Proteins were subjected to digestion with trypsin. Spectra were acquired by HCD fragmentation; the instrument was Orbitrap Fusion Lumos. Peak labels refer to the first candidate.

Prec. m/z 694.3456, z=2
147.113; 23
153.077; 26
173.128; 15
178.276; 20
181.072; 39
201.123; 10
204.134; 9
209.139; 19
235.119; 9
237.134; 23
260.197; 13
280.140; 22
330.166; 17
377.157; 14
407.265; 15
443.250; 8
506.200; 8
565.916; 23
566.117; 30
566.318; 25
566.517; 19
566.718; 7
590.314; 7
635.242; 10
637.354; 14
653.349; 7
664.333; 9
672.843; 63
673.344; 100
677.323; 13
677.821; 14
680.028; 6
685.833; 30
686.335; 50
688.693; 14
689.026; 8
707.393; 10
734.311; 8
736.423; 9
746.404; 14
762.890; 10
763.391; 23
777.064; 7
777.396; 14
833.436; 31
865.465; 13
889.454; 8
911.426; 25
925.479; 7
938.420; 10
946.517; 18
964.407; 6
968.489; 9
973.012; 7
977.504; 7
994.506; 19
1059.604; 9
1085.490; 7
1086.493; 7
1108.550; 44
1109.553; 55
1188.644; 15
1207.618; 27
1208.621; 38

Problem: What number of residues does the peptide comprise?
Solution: 11 residues in total.

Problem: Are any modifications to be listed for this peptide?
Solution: Yes: carbamylation on the N-terminus.

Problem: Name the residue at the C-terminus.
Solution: Lysine, K.

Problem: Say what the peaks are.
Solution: 147.11 (y1), 260.20 (y2), 407.27 (y3), 637.35 (y5), 736.42 (y6), 865.47 (y7), 994.51 (y8), 1108.55 (y9), 1207.62 (y10), 181.07 (b1), 280.14 (b2), 377.16 (b3-NH3), 506.20 (b4-NH3), 635.24 (b5-NH3), 734.31 (b6-NH3), 964.41 (b8-NH3), 153.08 (a1), 685.83 (precursor-NH3^2+), 330.17 (int. EVT), 1109.55 (y9 iso1), 1208.62 (y10 iso1)

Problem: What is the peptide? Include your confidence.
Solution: (carb)-HVNEEVTEFLK
Confidence in the match: fairly high

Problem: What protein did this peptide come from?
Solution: Little elongation complex subunit 2 (ICE2, Q659A1, Homo sapiens), residues 141 to 151.

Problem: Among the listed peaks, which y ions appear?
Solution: y1, y2, y3, y5, y6, y7, y8, y9 and y10.

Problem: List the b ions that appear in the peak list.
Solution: b1 and b2.

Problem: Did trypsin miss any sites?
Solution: It has none.